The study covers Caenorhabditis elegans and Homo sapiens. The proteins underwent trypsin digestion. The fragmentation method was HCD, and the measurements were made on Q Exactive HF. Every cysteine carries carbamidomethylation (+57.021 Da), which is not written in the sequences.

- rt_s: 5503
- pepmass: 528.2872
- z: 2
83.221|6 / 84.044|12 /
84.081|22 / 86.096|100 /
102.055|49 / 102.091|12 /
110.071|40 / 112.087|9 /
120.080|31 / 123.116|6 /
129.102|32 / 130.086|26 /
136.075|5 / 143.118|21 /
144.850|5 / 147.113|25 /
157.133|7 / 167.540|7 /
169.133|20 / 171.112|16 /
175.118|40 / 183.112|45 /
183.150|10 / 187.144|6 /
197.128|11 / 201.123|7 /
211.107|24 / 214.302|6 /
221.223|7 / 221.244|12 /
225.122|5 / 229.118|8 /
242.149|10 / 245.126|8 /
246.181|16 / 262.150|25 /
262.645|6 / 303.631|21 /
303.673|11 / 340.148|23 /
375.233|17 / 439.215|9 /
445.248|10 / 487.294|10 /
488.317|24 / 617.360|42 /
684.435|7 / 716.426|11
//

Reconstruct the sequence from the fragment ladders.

The neutral mass is 1054.560 Da for the 2+ precursor at m/z 528.2872.

y series, read from the C-terminus, beginning at water plus a proton (19.018):
y1 175.118: +156.100 = R
y2 262.150: +87.032 = S
y3 375.233: +113.083 = L/I
y4 488.317: +113.084 = L/I
y5 617.360: +129.043 = E
y6 716.426: +99.066 = V
Remainder from the last y ion to MH+: 339.14 = a gap of unknown composition

b series, read from the N-terminus, starting from a proton (1.007):
b 211.107: +210.100 = a gap of unknown composition
b 340.148: +129.041 = E
b 439.215: +99.067 = V

Putting the steps together: [210.100 Da]EVELLSR. This is not a full sequence. Any L could be I.

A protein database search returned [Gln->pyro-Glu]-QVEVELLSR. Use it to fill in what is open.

The gap of 210.100 is [Gln->pyro-Glu]-QV, calculated 210.100.
Whole peptide: calculated 1054.566 Da, measured 1054.560.

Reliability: 99%
Peaks accounted for:
- y1, 175.118
- y2, 262.150
- y3, 375.233
- y4, 488.317
- y5, 617.360
- y6, 716.426
- b2, 211.107
- b3, 340.148
- b4, 439.215
- y2-17, 245.126
- a1, 84.044
- a2, 183.112
- internal-LS, 201.123
- internal-VE, 229.118
- imm. L/I, 86.096
- imm. E, 102.055
- imm. R-17, 112.087